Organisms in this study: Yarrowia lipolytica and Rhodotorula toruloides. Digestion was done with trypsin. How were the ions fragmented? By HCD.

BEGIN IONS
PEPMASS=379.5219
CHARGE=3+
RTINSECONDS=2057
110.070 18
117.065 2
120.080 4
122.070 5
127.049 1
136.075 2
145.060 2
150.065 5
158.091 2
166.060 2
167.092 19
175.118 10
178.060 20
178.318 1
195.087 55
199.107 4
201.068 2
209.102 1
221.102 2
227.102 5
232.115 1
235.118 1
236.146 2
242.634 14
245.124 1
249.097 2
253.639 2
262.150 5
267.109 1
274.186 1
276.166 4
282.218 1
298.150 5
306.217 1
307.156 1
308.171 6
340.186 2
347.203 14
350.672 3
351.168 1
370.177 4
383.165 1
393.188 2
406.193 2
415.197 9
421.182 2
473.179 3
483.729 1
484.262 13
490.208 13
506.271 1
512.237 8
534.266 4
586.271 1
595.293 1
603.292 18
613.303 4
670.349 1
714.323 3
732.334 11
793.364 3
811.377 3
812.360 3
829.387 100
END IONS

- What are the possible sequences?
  {"IGHPELC(nem)SR": "very high, 99%"}

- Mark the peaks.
  y6 829.387; int GH 195.087; int GH-28 167.092; y4 603.292; immonium H 110.070; y3 490.208; y5 732.334; y1 175.118; y6^2+ 415.197; y8^2+ 512.237; b3 308.171; y2 262.150; int PE 227.102; int PE-28 199.107; b5 534.266; y6-17 812.360; y5-18 714.323; y6-18 811.377; y3-17 473.179; int PEL 340.186; int GHPE 421.182; y1-17 158.091; y6-18^2+ 406.193; y2-17 245.124; y7^2+ 483.729; y4-17 586.271; a5 506.271; int HP 235.118

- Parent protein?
  choline-phosphate cytidylyltransferase (Rt10032_c22g6550, A0A511KQA7, Rhodotorula toruloides), residues 499 to 507 (not unique: other genes encoding it, 3).